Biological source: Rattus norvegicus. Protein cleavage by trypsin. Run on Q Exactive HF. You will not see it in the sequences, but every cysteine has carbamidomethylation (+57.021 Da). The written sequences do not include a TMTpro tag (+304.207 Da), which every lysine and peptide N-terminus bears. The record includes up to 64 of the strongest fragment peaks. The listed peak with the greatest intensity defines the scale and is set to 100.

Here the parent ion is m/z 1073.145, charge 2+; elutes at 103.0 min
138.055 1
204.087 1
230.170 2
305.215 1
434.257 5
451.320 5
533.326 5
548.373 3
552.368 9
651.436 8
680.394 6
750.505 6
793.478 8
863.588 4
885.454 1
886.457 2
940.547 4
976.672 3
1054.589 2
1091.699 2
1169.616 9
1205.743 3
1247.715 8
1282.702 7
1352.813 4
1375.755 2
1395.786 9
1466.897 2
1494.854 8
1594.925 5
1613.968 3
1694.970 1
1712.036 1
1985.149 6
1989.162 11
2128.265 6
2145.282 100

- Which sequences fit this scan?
  EVFLFNDLLVVTK
Match probability: 99%

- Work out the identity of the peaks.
  305.215 -> cleaved tag | 434.257 -> b_1 | 451.320 -> y_1 | 533.326 -> b_2 | 552.368 -> y_2 | 651.436 -> y_3 | 680.394 -> b_3 | 750.505 -> y_4 | 793.478 -> b_4 | 863.588 -> y_5 | 940.547 -> b_5 | 976.672 -> y_6 | 1054.589 -> b_6 | 1091.699 -> y_7 | 1169.616 -> b_7 | 1205.743 -> y_8 | 1282.702 -> b_8 | 1352.813 -> y_9 | 1395.786 -> b_9 | 1494.854 -> b_10 | 1694.970 -> b_12 | 1712.036 -> y_12 | 2145.282 -> parent

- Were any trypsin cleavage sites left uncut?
  Count: 0.